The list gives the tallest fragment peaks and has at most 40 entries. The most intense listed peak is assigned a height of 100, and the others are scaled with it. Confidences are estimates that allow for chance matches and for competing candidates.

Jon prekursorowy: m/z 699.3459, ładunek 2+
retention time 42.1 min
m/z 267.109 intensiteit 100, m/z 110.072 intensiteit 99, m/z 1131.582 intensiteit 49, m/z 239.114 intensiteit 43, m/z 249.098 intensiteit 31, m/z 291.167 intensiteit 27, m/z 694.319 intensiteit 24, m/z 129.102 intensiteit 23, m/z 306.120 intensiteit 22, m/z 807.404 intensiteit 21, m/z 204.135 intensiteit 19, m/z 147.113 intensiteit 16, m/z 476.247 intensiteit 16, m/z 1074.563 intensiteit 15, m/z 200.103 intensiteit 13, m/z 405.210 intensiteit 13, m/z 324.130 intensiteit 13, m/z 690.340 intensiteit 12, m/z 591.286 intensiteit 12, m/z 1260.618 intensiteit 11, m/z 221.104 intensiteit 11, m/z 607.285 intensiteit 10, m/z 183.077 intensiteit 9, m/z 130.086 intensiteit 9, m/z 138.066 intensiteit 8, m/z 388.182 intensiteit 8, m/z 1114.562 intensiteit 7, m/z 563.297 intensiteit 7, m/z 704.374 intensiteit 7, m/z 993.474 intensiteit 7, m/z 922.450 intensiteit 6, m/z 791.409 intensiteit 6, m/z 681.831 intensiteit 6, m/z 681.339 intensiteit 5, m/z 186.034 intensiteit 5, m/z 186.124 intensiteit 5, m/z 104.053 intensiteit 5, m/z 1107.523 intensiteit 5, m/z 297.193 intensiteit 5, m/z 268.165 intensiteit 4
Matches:
1. HDAPGLLSMANSGK 99%
Calculated monoisotopic mass: 1396.6769 Da
Error: +0.2 ppm
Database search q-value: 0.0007
Source protein: Peptidyl-prolyl cis-trans isomerase (LOC103509525, A0A1S3D1M1)
Residues: 111-124
Order not shown by the fragments: D2-A3, P4-L6
Assigned peaks:
147.113,y1
204.135,y2
291.167,y3
405.210,y4
476.247,y5
607.285,y6
694.319,y7
807.404,y8
1074.563,y11
1260.618,y13
324.130,b3
591.286,b6
704.374,b7
791.409,b8
922.450,b9
993.474,b10
1107.523,b11
129.102,y1-H2O
130.086,y1-NH3
186.124,y2-H2O
388.182,y4-NH3
306.120,b3-H2O
563.297,a6
690.340,precursor-H2O++
268.165,int(PGL)
104.053,imm(M)
110.072,imm(H)

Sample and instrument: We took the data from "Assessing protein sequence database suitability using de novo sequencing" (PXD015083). Sample conditions: organism: Leucoraja erinacea (little skate); material: ampullae of Lorenzini hydrogel; extract: tryptic digest, MCX solid phase extraction. Protease for the digest: trypsin. The fragments were produced by HCD.